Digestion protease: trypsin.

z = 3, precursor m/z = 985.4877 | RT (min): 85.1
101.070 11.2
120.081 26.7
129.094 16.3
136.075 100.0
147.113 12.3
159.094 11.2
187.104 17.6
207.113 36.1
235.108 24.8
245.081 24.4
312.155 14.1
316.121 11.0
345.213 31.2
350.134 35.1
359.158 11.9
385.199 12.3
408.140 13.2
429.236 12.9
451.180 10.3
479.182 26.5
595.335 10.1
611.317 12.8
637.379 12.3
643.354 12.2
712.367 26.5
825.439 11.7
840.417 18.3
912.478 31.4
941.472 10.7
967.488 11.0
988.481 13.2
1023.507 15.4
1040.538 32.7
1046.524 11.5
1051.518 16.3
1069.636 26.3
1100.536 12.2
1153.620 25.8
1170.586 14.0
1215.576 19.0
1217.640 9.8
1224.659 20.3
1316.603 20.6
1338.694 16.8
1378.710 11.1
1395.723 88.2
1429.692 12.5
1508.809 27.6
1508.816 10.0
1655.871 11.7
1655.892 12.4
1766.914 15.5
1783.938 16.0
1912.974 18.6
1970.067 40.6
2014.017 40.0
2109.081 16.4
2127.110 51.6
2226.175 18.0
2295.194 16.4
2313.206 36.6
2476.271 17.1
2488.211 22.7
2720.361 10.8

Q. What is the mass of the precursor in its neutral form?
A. (m/z − 1.00728) × 3 = 2953.441 Da.

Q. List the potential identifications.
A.
  YADEYSVLTEQFIGNALQSITHEPTK: 0.99

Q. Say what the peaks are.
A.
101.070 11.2 [imm. Q]
120.081 26.7 [imm. F]
129.094 16.3 [n/a]
136.075 100.0 [imm. Y]
147.113 12.3 [y1]
159.094 11.2 [n/a]
187.104 17.6 [n/a]
207.113 36.1 [a2]
235.108 24.8 [b2]
245.081 24.4 [n/a]
312.155 14.1 [n/a]
316.121 11.0 [n/a]
345.213 31.2 [y3]
350.134 35.1 [b3]
359.158 11.9 [TEQ internal]
385.199 12.3 [n/a]
408.140 13.2 [DEY internal]
429.236 12.9 [n/a]
451.180 10.3 [a4]
479.182 26.5 [b4]
595.335 10.1 [n/a]
611.317 12.8 [y5]
637.379 12.3 [n/a]
643.354 12.2 [n/a]
712.367 26.5 [y6]
825.439 11.7 [y7]
840.417 18.3 [n/a]
912.478 31.4 [y8]
941.472 10.7 [n/a]
967.488 11.0 [n/a]
988.481 13.2 [n/a]
1023.507 15.4 [y9-17]
1040.538 32.7 [y9]
1046.524 11.5 [n/a]
1051.518 16.3 [n/a]
1069.636 26.3 [n/a]
1100.536 12.2 [n/a]
1153.620 25.8 [y10]
1170.586 14.0 [n/a]
1215.576 19.0 [n/a]
1217.640 9.8 [n/a]
1224.659 20.3 [y11]
1316.603 20.6 [n/a]
1338.694 16.8 [y12]
1378.710 11.1 [n/a]
1395.723 88.2 [y13]
1429.692 12.5 [n/a]
1508.809 27.6 [y14]
1508.816 10.0 [n/a]
1655.871 11.7 [y15]
1655.892 12.4 [n/a]
1766.914 15.5 [y16-17]
1783.938 16.0 [y16]
1912.974 18.6 [y17]
1970.067 40.6 [n/a]
2014.017 40.0 [y18]
2109.081 16.4 [y19-18]
2127.110 51.6 [y19]
2226.175 18.0 [y20]
2295.194 16.4 [y21-18]
2313.206 36.6 [y21]
2476.271 17.1 [y22]
2488.211 22.7 [n/a]
2720.361 10.8 [y24]

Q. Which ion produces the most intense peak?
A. m/z 136.075 is imm. Y: the immonium ion of tyrosine.

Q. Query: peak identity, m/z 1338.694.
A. m/z 1338.694 corresponds to y12, i.e. the last 12 residues (NALQSITHEPTK), charge 1+.

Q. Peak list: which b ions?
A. b2, b3 and b4.